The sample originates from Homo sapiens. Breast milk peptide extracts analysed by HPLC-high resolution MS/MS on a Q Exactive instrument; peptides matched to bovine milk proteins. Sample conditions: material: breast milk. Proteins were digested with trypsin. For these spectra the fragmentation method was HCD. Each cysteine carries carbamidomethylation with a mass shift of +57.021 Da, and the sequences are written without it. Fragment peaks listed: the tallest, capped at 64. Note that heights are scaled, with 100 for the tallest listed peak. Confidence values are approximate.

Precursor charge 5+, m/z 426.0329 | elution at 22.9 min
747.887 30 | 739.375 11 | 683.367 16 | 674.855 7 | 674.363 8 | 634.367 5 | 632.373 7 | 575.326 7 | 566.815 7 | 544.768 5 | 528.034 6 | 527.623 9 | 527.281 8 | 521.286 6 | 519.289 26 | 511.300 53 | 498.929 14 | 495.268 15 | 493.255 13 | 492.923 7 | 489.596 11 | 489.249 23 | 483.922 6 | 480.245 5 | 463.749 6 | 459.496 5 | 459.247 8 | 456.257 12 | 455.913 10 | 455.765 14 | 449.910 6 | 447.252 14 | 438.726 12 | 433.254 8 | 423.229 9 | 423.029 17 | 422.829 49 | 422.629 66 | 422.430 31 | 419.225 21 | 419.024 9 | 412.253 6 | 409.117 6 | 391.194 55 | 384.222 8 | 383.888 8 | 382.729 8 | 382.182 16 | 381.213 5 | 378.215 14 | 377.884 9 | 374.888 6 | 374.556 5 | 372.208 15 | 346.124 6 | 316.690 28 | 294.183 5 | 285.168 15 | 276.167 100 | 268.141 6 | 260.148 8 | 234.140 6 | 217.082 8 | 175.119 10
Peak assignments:
y1 175.119
y2 276.167
y3 391.194
y4 519.289
y4(2+) 260.148
y5 632.373
y5(2+) 316.690
y6(2+) 381.213
y7(2+) 438.726
y8(2+) 489.249
b2 268.141
b3 382.182
b4 495.268
b6(2+) 382.729
b7(2+) 447.252
b8(2+) 511.300
b9(2+) 575.326
b9(3+) 383.888
b11(2+) 683.367
b11(3+) 455.913
b12(2+) 747.887
b12(3+) 498.929
y6-18(2+) 372.208
y8-18(2+) 480.245
y9-17(2+) 544.768
b9-17(2+) 566.815
b11-18(2+) 674.363
b11-17(2+) 674.855
b12-17(2+) 739.375
parent-18(5+) 422.430
parent-17(5+) 422.629
internal-TD 217.082
internal-TDE 346.124
b9(3+) isotope 384.222
parent-17(5+) isotope 422.829
parent-17(5+) 2nd isotope 423.029
parent-17(5+) 3rd isotope 423.229
Best hit: (pyro)-QRNILREKQTDEIKDTR - confident, 99%
Mods: cyclisation to pyroglutamate on the N-terminus | Theoretical neutral mass: 2125.1240 Da | Bond coverage: 14 of 16 | Protein: Alpha-S1-casein (CSN1S1, P47710) | Taxon: Homo sapiens | Neutral mass: 2125.128 Da | Residues the ladder does not order: Q1-R2, L5-R6